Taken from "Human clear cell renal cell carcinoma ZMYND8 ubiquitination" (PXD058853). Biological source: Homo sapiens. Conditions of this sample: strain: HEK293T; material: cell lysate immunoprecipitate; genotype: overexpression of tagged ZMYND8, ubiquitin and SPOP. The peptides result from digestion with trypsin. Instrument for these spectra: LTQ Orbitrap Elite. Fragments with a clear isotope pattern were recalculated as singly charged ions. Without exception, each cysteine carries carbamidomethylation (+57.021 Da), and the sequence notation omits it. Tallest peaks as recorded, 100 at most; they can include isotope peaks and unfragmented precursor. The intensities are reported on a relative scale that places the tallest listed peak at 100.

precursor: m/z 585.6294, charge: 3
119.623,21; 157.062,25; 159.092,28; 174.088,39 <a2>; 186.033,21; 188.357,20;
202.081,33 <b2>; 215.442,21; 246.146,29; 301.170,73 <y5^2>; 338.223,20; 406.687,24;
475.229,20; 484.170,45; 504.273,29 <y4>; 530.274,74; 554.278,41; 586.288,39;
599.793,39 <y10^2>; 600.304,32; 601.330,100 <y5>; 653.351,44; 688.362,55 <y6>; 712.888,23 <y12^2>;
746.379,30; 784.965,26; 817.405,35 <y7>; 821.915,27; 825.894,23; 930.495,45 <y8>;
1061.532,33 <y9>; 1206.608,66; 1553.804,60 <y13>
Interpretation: NSELLHMLESPESLR
Conf.: 99%
Molecular formula: C74H123N21O26S
Calculated mass: 1753.8669 Da
Mass error: -0.3 ppm
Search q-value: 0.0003
Neutral mass: 1753.866 Da
Specificity: one end was not made by the enzyme